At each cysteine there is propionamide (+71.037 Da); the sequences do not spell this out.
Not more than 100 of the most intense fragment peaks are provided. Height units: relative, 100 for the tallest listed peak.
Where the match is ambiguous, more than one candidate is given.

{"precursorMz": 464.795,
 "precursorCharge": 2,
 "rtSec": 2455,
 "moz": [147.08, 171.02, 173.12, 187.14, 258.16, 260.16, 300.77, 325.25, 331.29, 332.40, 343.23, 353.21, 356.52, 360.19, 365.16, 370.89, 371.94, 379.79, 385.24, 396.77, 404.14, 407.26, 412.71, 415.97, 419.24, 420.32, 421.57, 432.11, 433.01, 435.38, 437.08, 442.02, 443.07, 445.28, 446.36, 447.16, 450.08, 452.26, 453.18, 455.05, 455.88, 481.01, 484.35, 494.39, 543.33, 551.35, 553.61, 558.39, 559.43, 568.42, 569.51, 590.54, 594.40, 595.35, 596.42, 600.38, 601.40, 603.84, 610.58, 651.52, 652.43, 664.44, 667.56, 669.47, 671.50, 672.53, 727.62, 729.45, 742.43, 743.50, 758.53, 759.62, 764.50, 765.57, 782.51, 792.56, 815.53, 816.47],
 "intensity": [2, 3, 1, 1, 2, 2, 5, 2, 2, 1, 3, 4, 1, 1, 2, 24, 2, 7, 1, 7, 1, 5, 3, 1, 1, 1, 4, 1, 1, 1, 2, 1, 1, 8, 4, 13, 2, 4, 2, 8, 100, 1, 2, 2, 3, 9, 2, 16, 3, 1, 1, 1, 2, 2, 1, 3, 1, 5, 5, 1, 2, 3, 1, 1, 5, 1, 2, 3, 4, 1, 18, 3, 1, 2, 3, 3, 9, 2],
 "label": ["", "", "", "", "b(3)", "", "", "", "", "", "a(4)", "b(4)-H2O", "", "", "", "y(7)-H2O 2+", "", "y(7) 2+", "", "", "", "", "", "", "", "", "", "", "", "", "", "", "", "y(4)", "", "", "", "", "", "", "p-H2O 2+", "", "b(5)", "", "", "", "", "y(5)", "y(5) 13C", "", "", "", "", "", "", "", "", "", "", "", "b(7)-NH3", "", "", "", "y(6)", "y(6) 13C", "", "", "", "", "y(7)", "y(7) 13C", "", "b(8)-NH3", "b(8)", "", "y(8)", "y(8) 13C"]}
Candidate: LGSLINAIK - 0.99
Modifications: none | Molecular formula: C42H77N11O12 | Calculated monoisotopic mass: 927.5753 Da | Explained intensity: 59% | Bond coverage: 6 of 8 | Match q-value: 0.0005 | Precursor neutral mass: 927.575 Da | Order not shown by the fragments: N6-I8

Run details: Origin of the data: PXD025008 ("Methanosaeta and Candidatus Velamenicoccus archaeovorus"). Sample conditions: run type: fraction series; organism: Methanosaeta and Candidatus Velamenicoccus archaeovorus (enrichment culture); material: cells; medium: methanogenic medium with limonene as carbon source; fraction: gel slice 01. Digested with trypsin. The measurements used LTQ Orbitrap Velos as the mass spectrometer and CID for fragmentation. Fragment tolerance: 0.5 m/z.